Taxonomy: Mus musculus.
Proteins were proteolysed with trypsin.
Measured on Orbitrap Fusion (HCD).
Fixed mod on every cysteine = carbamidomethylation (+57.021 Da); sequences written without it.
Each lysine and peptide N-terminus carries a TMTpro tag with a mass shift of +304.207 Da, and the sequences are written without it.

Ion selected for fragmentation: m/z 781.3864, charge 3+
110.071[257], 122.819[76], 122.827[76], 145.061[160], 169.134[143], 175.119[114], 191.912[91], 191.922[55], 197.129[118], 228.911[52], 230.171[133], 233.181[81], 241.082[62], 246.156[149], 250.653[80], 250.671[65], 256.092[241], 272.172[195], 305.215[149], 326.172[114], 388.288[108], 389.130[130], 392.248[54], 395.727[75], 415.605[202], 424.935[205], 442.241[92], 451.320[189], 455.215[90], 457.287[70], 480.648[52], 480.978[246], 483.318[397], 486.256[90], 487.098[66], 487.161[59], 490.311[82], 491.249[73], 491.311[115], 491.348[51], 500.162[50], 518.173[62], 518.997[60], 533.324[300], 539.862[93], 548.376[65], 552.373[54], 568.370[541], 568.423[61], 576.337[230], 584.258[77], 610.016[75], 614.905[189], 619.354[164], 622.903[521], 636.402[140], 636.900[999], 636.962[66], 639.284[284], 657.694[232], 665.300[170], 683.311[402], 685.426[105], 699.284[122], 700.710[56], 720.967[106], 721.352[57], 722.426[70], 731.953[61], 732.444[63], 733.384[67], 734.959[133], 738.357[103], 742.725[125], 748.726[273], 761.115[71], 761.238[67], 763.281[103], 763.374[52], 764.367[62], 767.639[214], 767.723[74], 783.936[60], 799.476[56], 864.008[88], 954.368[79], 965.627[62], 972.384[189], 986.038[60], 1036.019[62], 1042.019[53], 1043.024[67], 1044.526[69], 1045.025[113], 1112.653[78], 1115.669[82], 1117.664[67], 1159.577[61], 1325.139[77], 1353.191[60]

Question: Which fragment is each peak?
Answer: 965.63 -> b3 +LKD | 483.32 -> b3²⁺ | 539.86 -> b4²⁺ +L | 568.37 -> b5²⁺ +G | 636.90 -> b6²⁺ +H | 685.43 -> b7²⁺ +P | 734.96 -> b8²⁺ +V | 799.48 -> b9²⁺ +E | 864.01 -> b10²⁺ +E | 986.04 -> b12²⁺ +ED | 145.06 -> y2-H3PO4 | 389.13 -> y4-H3PO4 | 518.17 -> y5-H3PO4 | 972.38 -> y9-H3PO4 | 748.73 -> parent-H3PO4³⁺ | 326.17 -> PVE internal | 455.22 -> PVEE internal | 584.26 -> PVEEE internal | 699.28 -> PVEEED internal | 110.07 -> imm(H) | 305.22 -> cleaved tag

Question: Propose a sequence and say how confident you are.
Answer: LKDLGHPVEEEDES(ph)G
Probability correct: 0.99

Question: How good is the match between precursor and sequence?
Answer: Using the theoretical m/z of 781.3851, one obtains an error of +1.6 ppm.

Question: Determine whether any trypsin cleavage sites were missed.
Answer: 1 in total, after K2.

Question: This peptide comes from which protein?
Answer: General vesicular transport factor p115 (Uso1, Q9Z1Z0), residues 927 to 941.

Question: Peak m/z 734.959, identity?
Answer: The ion b8²⁺ accounts for m/z 734.959: the first 8 residues (LKDLGHPV), charge 2+.